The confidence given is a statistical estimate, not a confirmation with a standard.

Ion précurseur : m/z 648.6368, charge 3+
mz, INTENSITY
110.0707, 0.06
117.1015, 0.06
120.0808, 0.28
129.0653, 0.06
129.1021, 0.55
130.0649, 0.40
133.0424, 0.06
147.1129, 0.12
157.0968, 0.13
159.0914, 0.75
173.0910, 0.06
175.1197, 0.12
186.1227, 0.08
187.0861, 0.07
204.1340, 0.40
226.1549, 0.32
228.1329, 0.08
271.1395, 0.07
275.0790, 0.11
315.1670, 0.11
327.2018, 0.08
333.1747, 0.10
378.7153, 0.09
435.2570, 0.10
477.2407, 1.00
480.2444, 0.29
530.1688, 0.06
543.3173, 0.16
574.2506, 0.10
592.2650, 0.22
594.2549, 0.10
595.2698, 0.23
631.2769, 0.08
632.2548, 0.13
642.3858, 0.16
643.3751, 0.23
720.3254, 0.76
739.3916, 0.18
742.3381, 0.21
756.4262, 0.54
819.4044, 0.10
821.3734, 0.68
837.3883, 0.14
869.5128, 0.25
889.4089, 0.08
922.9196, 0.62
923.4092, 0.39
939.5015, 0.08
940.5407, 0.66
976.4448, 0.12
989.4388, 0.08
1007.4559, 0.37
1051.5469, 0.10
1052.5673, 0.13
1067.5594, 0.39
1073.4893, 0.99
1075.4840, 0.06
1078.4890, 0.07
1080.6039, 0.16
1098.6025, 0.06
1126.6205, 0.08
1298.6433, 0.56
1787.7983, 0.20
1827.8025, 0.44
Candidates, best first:
#1 VGNC(+57.02)NTPKPSFFDFEGK (very strong)
Formula: C87H126N22O27S
Calculated monoisotopic mass: 1942.8883 Da
Share of listed intensity explained: 38%
Bond coverage: 13 of 16
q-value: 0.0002
Interpreted peaks: 120.0808 -> Imm-F | 129.1021 -> a2 | 133.0424 -> Imm-C(cam) | 147.1129 -> y1 | 157.0968 -> b2 | 186.1227 -> y2-H2O | 204.1340 -> y2 | 271.1395 -> b3 | 315.1670 -> y3-H2O | 327.2018 -> internal TPK | 333.1747 -> y3 | 480.2444 -> y4 | 594.2549 -> internal PSFFD | 595.2698 -> y5 | 742.3381 -> y6 | 837.3883 -> y14++ | 889.4089 -> y7 | 922.9196 -> y16++ | 976.4448 -> y8 | 1073.4893 -> y9 | 1298.6433 -> y11 | 1787.7983 -> y15 | 1827.8025 -> y16-NH3

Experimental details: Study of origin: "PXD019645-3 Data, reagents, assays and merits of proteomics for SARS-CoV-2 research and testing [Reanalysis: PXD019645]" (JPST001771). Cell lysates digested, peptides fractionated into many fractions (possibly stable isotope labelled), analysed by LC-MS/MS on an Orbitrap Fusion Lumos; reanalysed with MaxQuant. Proteolytic enzyme: trypsin. Spectra were acquired on Orbitrap Fusion Lumos.